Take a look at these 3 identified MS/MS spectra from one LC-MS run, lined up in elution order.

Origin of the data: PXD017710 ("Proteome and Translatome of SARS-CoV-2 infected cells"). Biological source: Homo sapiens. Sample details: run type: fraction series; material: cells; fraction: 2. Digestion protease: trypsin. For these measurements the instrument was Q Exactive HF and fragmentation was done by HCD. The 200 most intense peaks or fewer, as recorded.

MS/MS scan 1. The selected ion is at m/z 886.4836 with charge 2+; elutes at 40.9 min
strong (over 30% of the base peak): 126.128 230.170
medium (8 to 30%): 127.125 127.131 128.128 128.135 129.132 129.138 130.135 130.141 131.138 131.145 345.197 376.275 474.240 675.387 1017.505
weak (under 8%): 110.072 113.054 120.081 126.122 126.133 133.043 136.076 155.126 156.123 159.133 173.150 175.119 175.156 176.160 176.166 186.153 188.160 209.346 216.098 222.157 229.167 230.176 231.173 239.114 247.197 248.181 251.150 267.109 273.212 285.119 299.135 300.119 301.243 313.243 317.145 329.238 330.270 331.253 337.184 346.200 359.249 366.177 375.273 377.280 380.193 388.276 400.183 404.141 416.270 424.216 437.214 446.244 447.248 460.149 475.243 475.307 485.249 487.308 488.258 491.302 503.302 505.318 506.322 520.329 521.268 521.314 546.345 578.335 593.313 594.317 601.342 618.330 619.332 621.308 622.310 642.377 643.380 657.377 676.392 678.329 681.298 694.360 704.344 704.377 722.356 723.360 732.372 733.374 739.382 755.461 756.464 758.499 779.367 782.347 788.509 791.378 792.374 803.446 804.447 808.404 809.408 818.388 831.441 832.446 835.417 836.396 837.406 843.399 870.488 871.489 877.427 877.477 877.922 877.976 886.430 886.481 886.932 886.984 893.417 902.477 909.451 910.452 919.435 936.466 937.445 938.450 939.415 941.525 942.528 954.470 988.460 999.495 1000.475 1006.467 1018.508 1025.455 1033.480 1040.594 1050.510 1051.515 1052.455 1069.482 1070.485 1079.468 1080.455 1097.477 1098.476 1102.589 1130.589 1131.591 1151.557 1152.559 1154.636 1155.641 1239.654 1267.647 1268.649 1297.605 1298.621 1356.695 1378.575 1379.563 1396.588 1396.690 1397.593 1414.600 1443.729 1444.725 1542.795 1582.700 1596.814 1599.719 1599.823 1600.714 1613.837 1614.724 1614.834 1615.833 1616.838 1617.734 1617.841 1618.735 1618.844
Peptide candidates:
1. (+229.16)-VSSDNVADLHEK(+229.16) [very high]
Monoisotopic mass: 1770.9518 Da; Protein match: Proteasome subunit beta type-5 (PSMB5, P28074)
Fragment matches: 376.275 is y1, 505.318 is y2, 642.377 is y3, 755.461 is y4, 870.488 is y5, 941.525 is y6, 1040.594 is y7, 1154.636 is y8, 1356.695 is y10, 1443.729 is y11, 329.238 is b1, 416.270 is b2, 503.302 is b3, 618.330 is b4, 732.372 is b5, 831.441 is b6, 902.477 is b7, 1017.505 is b8, 1130.589 is b9, 1267.647 is b10, 1396.690 is b11, 359.249 is y1-NH3, 487.308 is y2-H2O, 999.495 is b8-H2O, 1000.475 is b8-NH3, 301.243 is a1, 388.276 is a2, 475.307 is a3, 704.377 is a5, 803.446 is a6, 1102.589 is a9, 1239.654 is a10, 877.477 is parent-H2O(2+), 877.976 is parent-NH3(2+), 886.481 is parent(2+), 239.114 is int. HE-CO, 251.150 is int. LH, 267.109 is int. HE, 366.177 is int. DLH, 380.193 is int. LHE, 400.183 is int. DNVA, 404.141 is int. SSDN, 437.214 is int. ADLH, 110.072 is H immonium, 230.170 is whole tag, 126.122 is tag reporter, 126.128 is tag reporter, 126.133 is tag reporter, 127.125 is tag reporter, 127.131 is tag reporter, 128.128 is tag reporter, 128.135 is tag reporter, 129.132 is tag reporter, 129.138 is tag reporter, 130.135 is tag reporter, 130.141 is tag reporter, 131.138 is tag reporter, 131.145 is tag reporter, 231.173 is whole tag isotope, 377.280 is y1 isotope, 506.322 is y2 isotope, 619.332 is b4 isotope, 643.380 is y3 isotope, 733.374 is b5 isotope, 756.464 is y4 isotope, 804.447 is a6 isotope, 832.446 is b6 isotope, 871.489 is y5 isotope, 886.984 is parent(2+) isotope, 942.528 is y6 isotope, 1018.508 is b8 isotope, 1131.591 is b9 isotope, 1155.641 is y8 isotope, 1268.649 is b10 isotope, 1444.725 is y11 isotope
Probably co-isolated: (+229.16)-DEFTNTC(+57.02)PSDK(+229.16) [z=2] - 474.240 is b2, 491.302 is y2, 578.335 is y3, 621.308 is b3, 675.387 is y4, 722.356 is b4, 835.417 is y5, 836.396 is b5, 936.466 is y6, 937.445 is b6, 1050.510 is y7, 1097.477 is b7, 1151.557 is y8, 1298.621 is y9, 1396.588 is b10

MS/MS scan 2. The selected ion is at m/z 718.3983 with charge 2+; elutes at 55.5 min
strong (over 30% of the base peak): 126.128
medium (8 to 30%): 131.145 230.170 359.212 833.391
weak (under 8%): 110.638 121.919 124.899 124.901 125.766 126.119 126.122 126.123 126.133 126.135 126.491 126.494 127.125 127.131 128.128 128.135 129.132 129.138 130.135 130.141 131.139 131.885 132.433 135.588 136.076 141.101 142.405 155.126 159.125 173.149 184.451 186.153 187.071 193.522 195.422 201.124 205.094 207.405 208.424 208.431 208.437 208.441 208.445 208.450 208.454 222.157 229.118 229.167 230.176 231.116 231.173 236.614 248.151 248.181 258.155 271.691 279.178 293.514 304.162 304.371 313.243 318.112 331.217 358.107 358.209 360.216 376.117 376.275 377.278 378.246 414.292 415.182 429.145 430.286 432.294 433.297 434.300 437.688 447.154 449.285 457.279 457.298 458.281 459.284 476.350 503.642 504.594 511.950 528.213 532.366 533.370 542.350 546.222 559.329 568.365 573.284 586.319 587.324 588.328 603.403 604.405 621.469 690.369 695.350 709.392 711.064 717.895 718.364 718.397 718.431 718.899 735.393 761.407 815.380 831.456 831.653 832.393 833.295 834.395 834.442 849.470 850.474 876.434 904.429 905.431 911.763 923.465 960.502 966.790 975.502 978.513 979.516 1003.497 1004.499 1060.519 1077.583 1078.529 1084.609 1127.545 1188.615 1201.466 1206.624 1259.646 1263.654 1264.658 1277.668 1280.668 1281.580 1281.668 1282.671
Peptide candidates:
1. (+229.16)-EVEMDAVGK(+229.16) [very high]
Monoisotopic mass: 1434.7794 Da; Protein match: Carbamoyl-phosphate synthase [ammonia], mitochondrial (CPS1, P31327)
Fragment matches: 376.275 is y1, 433.297 is y2, 532.366 is y3, 603.403 is y4, 849.470 is y6, 978.513 is y7, 1077.583 is y8, 359.212 is b1, 458.281 is b2, 587.324 is b3, 833.391 is b5, 904.429 is b6, 1003.497 is b7, 1060.519 is b8, 831.456 is y6-H2O, 960.502 is y7-H2O, 815.380 is b5-H2O, 331.217 is a1, 430.286 is a2, 559.329 is a3, 876.434 is a6, 975.502 is a7, 709.392 is parent-H2O(2+), 718.397 is parent(2+), 187.071 is int. DA, 201.124 is int. VE-CO, 229.118 is int. VE, 318.112 is int. MDA, 358.107 is int. EMD-H2O, 376.117 is int. EMD, 447.154 is int. EMDA, 230.170 is whole tag, 126.119 is tag reporter, 126.122 is tag reporter, 126.123 is tag reporter, 126.128 is tag reporter, 126.133 is tag reporter, 126.135 is tag reporter, 127.125 is tag reporter, 127.131 is tag reporter, 128.128 is tag reporter, 128.135 is tag reporter, 129.132 is tag reporter, 129.138 is tag reporter, 130.135 is tag reporter, 130.141 is tag reporter, 131.139 is tag reporter, 131.145 is tag reporter, 231.173 is whole tag isotope, 360.216 is b1 isotope, 377.278 is y1 isotope, 434.300 is y2 isotope, 459.284 is b2 isotope, 533.370 is y3 isotope, 588.328 is b3 isotope, 604.405 is y4 isotope, 718.899 is parent(2+) isotope, 834.395 is b5 isotope, 850.474 is y6 isotope, 905.431 is b6 isotope, 979.516 is y7 isotope, 1004.499 is b7 isotope

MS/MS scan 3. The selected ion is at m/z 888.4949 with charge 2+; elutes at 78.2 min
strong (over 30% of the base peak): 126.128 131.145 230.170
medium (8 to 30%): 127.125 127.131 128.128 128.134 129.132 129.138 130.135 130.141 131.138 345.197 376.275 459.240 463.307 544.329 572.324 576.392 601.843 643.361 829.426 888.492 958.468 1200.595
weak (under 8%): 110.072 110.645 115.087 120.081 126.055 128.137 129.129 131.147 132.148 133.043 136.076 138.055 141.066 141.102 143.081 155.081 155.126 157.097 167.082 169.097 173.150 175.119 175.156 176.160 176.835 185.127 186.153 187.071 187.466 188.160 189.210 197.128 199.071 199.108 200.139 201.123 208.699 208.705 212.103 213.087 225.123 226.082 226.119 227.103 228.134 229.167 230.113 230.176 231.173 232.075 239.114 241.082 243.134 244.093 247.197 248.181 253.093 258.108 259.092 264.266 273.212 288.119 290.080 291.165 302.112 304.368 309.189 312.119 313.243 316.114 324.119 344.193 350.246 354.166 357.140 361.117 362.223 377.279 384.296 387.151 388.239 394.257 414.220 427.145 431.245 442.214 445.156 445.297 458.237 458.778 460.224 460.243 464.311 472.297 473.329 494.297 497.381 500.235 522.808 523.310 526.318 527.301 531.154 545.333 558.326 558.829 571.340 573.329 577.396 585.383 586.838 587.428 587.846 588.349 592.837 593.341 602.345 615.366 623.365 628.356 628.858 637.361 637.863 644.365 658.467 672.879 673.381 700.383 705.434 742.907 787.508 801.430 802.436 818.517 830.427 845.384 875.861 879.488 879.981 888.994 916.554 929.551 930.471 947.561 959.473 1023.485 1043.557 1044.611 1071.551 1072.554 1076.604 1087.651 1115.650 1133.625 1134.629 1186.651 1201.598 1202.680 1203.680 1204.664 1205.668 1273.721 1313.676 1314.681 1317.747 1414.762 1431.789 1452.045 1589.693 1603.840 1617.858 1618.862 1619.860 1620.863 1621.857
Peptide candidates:
1. (+229.16)-DNIAGEELELSK(+229.16) [very high]
Monoisotopic mass: 1774.9718 Da; Protein match: Protein cordon-bleu (COBL, O75128)
Fragment matches: 376.275 is y1, 463.307 is y2, 576.392 is y3, 705.434 is y4, 818.517 is y5, 947.561 is y6, 1076.604 is y7, 1133.625 is y8, 1204.664 is y9, 1317.747 is y10, 1431.789 is y11, 345.197 is b1, 459.240 is b2, 572.324 is b3, 643.361 is b4, 700.383 is b5, 829.426 is b6, 958.468 is b7, 1071.551 is b8, 1200.595 is b9, 1313.676 is b10, 445.297 is y2-H2O, 929.551 is y6-H2O, 1186.651 is y9-H2O, 1414.762 is y11-NH3, 442.214 is b2-NH3, 431.245 is a2, 544.329 is a3, 615.366 is a4, 801.430 is a6, 930.471 is a7, 1043.557 is a8, 879.488 is parent-H2O(2+), 888.492 is parent(2+), 185.127 is int. IA, 187.071 is int. GE, 200.139 is int. NI-CO, 201.123 is int. LS, 225.123 is int. EL-H2O, 228.134 is int. NI, 241.082 is int. EE-H2O, 243.134 is int. EL, 258.108 is int. AGE, 259.092 is int. EE, 316.114 is int. GEE, 387.151 is int. AGEE, 230.170 is whole tag, 126.128 is tag reporter, 127.125 is tag reporter, 127.131 is tag reporter, 128.128 is tag reporter, 128.134 is tag reporter, 128.137 is tag reporter, 129.129 is tag reporter, 129.132 is tag reporter, 129.138 is tag reporter, 130.135 is tag reporter, 130.141 is tag reporter, 131.138 is tag reporter, 131.145 is tag reporter, 131.147 is tag reporter, 132.148 is tag reporter isotope, 231.173 is whole tag isotope, 377.279 is y1 isotope, 460.243 is b2 isotope, 464.311 is y2 isotope, 545.333 is a3 isotope, 573.329 is b3 isotope, 577.396 is y3 isotope, 644.365 is b4 isotope, 802.436 is a6 isotope, 830.427 is b6 isotope, 888.994 is parent(2+) isotope, 959.473 is b7 isotope, 1072.554 is b8 isotope, 1134.629 is y8 isotope, 1201.598 is b9 isotope, 1205.668 is y9 isotope, 1314.681 is b10 isotope